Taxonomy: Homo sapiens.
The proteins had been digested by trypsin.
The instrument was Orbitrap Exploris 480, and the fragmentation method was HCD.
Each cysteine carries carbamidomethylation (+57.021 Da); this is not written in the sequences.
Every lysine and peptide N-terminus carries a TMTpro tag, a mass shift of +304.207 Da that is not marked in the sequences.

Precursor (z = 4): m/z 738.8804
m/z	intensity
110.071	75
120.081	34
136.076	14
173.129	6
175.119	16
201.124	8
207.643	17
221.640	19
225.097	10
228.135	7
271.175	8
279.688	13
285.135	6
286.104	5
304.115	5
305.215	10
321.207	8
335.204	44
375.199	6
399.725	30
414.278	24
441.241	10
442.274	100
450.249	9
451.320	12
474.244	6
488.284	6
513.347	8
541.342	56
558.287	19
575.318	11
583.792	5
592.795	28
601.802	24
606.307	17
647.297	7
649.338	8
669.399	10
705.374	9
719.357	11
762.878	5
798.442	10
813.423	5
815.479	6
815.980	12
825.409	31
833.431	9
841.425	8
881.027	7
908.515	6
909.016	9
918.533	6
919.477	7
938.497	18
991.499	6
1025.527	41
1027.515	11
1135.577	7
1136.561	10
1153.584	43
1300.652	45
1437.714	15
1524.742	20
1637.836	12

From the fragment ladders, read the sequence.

The precursor appears at m/z 738.8804 with charge 4+; its neutral mass is 2951.492 Da.

From the C-terminus, the y series, with water plus one proton (19.018) as its origin:
y1 175.119: +156.101 = R
y3 375.199: +200.080 = a gap that may be A + E (this step gives no order)
y4 488.284: +113.085 = L/I
y5 575.318: +87.034 = S
y7 825.409: +250.091 = a gap that may be S + Y (this step gives no order)
y8 938.497: +113.088 = L/I
y9 1025.527: +87.030 = S
y10 1153.584: +128.057 = Q
y11 1300.652: +147.068 = F
y12 1437.714: +137.062 = H
y13 1524.742: +87.028 = S
y14 1637.836: +113.094 = L/I
Whole peptide (MH+) minus the last y ion: 1314.66 = a gap that this step does not resolve

Here is the b series, read from the N-terminus and starting from a proton (1.007):
b1 442.274: +441.267 = H with the terminal +304.21
b2 541.342: +99.068 = V
b3 669.399: +128.057 = Q
b4 798.442: +129.043 = E

Between the cleavages of b 798.442 and y 1637.836, by the precursor mass: 517.23 = a gap that this step does not resolve

These steps get as far as HVQE<gap 517.23>LSHFQSL<gap 250.091>SL<gap 200.080>R, leaving the gaps open. L is written for L/I.

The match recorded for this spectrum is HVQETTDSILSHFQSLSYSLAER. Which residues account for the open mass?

517.23 = TTDSI (calculated 517.238)
250.091 = SY (calculated 250.095)
200.080 = AE (calculated 200.080)
Total: 2951.495 Da calculated, 2951.492 Da from the precursor.

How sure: 99%
Fragment annotation:
- 110.071: H immonium
- 120.081: F immonium
- 136.076: Y immonium
- 173.129: internal SI-CO
- 175.119: y(1)
- 201.124: internal SI
- 221.640: b(1)²⁺
- 225.097: internal SH
- 228.135: internal VQ
- 271.175: b(2)²⁺
- 285.135: internal HF
- 286.104: internal TDS-H2O
- 304.115: internal TDS
- 305.215: tag ion
- 335.204: b(3)²⁺
- 375.199: y(3)
- 399.725: b(4)²⁺
- 414.278: a(1)
- 441.241: b(5)-H2O²⁺
- 442.274: b(1)
- 450.249: b(5)²⁺
- 488.284: y(4)
- 513.347: a(2)
- 541.342: b(2)
- 558.287: b(7)²⁺
- 575.318: y(5)
- 592.795: b(8)-H2O²⁺
- 601.802: b(8)²⁺
- 649.338: b(9)-H2O²⁺
- 669.399: b(3)
- 719.357: y(12)²⁺
- 762.878: y(13)²⁺
- 798.442: b(4)
- 825.409: y(7)
- 919.477: y(16)²⁺
- 938.497: y(8)
- 1025.527: y(9)
- 1027.515: y(18)²⁺
- 1135.577: y(10)-H2O
- 1136.561: y(10)-NH3
- 1153.584: y(10)
- 1300.652: y(11)
- 1437.714: y(12)
- 1524.742: y(13)
- 1637.836: y(14)